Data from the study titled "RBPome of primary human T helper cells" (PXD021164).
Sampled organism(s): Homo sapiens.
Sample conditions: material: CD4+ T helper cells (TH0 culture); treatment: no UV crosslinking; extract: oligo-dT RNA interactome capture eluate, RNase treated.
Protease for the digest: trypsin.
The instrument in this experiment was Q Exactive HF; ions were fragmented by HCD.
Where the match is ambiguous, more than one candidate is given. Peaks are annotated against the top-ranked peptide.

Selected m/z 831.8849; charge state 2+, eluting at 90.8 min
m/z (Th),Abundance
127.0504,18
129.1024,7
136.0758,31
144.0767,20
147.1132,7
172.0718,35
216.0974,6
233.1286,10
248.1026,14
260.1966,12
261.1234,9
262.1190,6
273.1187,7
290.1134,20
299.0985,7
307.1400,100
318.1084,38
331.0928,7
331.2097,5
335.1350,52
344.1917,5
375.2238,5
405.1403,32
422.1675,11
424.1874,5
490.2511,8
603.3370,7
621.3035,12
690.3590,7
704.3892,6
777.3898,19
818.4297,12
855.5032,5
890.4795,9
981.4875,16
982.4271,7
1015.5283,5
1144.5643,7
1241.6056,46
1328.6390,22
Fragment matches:
147.1132,y1 +K
260.1966,y2 +L
375.2238,y3 +D
490.2511,y4 +D
603.3370,y5 +I
704.3892,y6 +T
818.4297,y7 +N
981.4875,y8 +Y
1144.5643,y9 +Y
1241.6056,y10 +P
621.3035,y10^2+
1328.6390,y11 +S
172.0718,b1 +[+57.0215]-N
335.1350,b2 +Y
422.1675,b3 +S
129.1024,y1-18
318.1084,b2-17
405.1403,b3-17
144.0767,a1
307.1400,a2
216.0974,internal NT
233.1286,internal PY-28
261.1234,internal PY
424.1874,internal PYY
136.0758,Y immonium
ID: [+57.0215]-NYSPYYNTIDDLK, more likely than not
Observed mass: 1661.755 Da